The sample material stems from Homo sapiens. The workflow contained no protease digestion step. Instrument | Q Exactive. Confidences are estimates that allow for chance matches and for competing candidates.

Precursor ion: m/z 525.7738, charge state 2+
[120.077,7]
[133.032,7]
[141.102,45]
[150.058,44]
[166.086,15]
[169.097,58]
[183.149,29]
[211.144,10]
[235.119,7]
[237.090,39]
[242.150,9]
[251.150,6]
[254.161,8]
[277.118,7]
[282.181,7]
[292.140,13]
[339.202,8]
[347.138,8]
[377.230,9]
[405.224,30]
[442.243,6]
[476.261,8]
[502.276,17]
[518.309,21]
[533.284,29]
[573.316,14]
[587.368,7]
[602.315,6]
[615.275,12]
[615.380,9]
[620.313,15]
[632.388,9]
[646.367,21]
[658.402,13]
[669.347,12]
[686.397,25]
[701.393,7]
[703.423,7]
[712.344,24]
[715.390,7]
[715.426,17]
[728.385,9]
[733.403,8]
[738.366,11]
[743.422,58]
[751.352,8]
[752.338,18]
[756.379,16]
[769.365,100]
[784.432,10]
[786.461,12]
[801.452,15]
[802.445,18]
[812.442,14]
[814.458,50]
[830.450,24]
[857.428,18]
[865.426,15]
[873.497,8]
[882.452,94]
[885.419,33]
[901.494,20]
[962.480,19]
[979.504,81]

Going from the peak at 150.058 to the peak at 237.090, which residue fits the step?
The gap is 87.032, which matches serine (S), residue mass 87.032.

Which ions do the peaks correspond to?
ion	m/z
y1	150.06
y2	237.09
y6	712.34
y7	769.37
y8	882.45
y9	979.50
b2	169.10
b3	282.18
b4	339.20
b6	573.32
b7	686.40
b8	814.46
b9	901.49
y3-H2O	347.14
y7-H2O	751.35
y7-NH3	752.34
y8-NH3	865.43
y9-NH3	962.48
b9-H2O++	442.24
a2	141.10
a7	658.40
a8	786.46
a9	873.50
PI-CO internal	183.15
PI internal	211.14
PH internal	235.12
LQ internal	242.15
HL internal	251.15
GPH internal	292.14
IGPH internal	405.22
PHLQ internal	476.26
PIGPH internal	502.28

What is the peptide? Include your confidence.
#1 APIGPHLQSM (99%)

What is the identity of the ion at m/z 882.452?
The identity of the m/z 882.452 peak is y8: the last 8 residues (IGPHLQSM), charge 1+.

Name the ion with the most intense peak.
Ion: y7. m/z: 769.365. Corresponds to the last 7 residues (GPHLQSM), charge 1+.

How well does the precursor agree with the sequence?
The error is +0.2 ppm relative to the theoretical m/z of 525.7737.

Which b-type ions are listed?
b2, b3, b4, b6, b7, b8 and b9.